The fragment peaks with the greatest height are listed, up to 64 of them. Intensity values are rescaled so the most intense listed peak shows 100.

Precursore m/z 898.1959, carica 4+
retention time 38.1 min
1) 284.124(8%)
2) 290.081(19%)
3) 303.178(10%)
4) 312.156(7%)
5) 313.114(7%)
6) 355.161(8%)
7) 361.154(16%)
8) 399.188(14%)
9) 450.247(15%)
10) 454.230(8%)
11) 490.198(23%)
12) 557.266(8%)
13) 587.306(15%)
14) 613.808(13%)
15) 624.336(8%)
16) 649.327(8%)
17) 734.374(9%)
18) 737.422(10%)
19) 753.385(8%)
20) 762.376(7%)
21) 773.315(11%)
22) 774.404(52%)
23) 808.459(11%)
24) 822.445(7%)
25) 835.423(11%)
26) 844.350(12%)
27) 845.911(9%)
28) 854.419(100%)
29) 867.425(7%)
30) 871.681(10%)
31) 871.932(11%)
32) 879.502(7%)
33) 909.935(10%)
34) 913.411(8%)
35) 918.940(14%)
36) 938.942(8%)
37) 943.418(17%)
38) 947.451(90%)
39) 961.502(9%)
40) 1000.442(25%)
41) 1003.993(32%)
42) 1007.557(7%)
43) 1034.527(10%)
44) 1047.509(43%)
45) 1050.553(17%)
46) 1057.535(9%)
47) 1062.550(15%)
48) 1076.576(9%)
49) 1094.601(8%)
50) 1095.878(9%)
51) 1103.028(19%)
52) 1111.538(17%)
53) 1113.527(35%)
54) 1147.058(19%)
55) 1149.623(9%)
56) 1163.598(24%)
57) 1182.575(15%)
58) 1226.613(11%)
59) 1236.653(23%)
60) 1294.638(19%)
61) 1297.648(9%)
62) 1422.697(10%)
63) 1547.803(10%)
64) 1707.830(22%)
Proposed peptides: {"SLC[Carbamidomethyl]EPGEAVGLLAAQSIGEPSTQMTLNTFHFAGR": 0.99}
Formula: C155H245N43O51S2
Mass error: +5.7 ppm
Intensity explained: 70%
Protein: DNA-directed RNA polymerase I subunit RPA1 (POLR1A, O95602)
Protein positions: 1203-1236
Species: Homo sapiens
Precursor neutral mass: 3588.754 Da
Residues whose order the peaks leave open: S1-C3, P5-E7, P20-S21, L26-N27, A32-R34
Assignments: internal EPG (284.12), internal C[Carbamidomethyl]E (290.08), y3 (303.18), internal PGEA (355.16), b3 (361.15), y4 (450.25), internal PGEAV (454.23), b4 (490.20), y5 (587.31), y6 (734.37), y13++ (762.38), b7 (773.32), y7 (835.42), b8 (844.35), y15-NH3++ (845.91), y15++ (854.42), y16-H2O++ (909.94), y16++ (918.94), y17-NH3++ (938.94), b9 (943.42), y17++ (947.45), b10 (1000.44), y18++ (1003.99), y19++ (1047.51), y9 (1062.55), y20-NH3++ (1103.03), y20++ (1111.54), b11 (1113.53), y21++ (1147.06), y10 (1163.60), y22++ (1182.58), b12 (1226.61), y11 (1294.64), b13 (1297.65), y12 (1422.70), y15 (1707.83)

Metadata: Sample source (organism): Homo sapiens. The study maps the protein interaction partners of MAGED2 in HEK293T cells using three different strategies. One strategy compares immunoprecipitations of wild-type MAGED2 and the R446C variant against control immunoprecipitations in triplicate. Digested with trypsin. The data were collected using HCD fragmentation.